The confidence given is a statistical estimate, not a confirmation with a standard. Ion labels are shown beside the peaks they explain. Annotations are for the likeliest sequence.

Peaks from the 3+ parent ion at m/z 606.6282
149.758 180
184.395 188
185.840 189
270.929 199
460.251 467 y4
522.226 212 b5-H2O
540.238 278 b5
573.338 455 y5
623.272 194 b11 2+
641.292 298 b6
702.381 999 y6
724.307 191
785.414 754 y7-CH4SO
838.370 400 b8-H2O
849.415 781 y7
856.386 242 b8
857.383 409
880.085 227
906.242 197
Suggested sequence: DSHSLTTNIM(ox)EILRGD
Confidence in the match: highly likely
Theoretical neutral mass: 1816.8625 Da
Precursor error: +0.1 ppm
Explained intensity: 74%
Protein match: Fibrinogen alpha chain (FGA, P02671)
Termini: one end was not made by the enzyme

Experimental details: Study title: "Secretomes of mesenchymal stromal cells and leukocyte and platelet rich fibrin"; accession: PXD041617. The sample was prepared from Homo sapiens. The study compares the secreted proteome of human bone marrow mesenchymal stromal cells with that of leukocyte- and platelet-rich fibrin, an established growth-factor therapy, in the context of wound healing and regeneration. Conditioned media from three donors per group were analysed by label-free quantitative proteomics, with an additional pooled sample per group. Recorded for this sample: material: L-PRF conditioned medium; extract: conditioned medium, 3 kDa ultrafiltration. The protein sample was treated with trypsin for digestion. Instrument and fragmentation method: LTQ Orbitrap Elite, HCD.